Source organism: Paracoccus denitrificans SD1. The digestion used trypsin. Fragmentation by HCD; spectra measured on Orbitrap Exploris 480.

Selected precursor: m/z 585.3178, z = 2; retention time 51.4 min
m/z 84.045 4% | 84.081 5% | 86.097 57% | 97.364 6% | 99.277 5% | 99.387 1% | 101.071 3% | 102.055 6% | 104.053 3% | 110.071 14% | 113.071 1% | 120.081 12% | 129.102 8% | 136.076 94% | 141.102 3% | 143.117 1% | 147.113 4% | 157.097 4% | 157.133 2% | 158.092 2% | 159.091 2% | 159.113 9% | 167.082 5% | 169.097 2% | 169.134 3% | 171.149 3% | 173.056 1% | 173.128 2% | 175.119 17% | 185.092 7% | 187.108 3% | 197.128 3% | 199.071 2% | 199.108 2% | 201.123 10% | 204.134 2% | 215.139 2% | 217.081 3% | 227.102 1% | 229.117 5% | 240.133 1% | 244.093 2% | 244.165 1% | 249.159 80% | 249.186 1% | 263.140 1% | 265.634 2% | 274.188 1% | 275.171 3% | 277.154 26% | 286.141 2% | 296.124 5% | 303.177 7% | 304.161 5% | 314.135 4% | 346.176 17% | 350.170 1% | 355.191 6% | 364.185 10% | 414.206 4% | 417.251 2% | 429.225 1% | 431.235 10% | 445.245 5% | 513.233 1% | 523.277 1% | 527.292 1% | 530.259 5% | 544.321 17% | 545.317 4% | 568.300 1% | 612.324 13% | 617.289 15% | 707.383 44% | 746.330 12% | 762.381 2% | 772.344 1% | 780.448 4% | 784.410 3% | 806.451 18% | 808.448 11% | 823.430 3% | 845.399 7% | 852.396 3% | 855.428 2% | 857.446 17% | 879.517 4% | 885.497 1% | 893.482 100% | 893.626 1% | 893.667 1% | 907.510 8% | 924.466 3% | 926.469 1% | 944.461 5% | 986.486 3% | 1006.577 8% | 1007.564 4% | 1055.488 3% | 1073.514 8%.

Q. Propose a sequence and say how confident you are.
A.
- YLSVYLQGAR, probability 0.99

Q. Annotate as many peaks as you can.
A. {"175.119": "y1", "303.177": "y3", "431.235": "y4", "544.321": "y5", "707.383": "y6", "806.451": "y7", "893.482": "y8", "1006.577": "y9", "277.154": "b2", "364.185": "b3", "158.092": "y1-NH3", "414.206": "y4-NH3", "527.292": "y5-NH3", "346.176": "b3-H2O", "445.245": "b4-H2O", "249.159": "a2", "159.113": "SV-CO internal", "169.097": "SV-H2O internal", "173.128": "LS-CO internal", "187.108": "SV internal", "201.123": "LS internal", "263.140": "VY internal", "350.170": "SVY internal", "84.045": "immonium Q-NH3", "86.097": "immonium L/I", "101.071": "immonium Q", "136.076": "immonium Y"}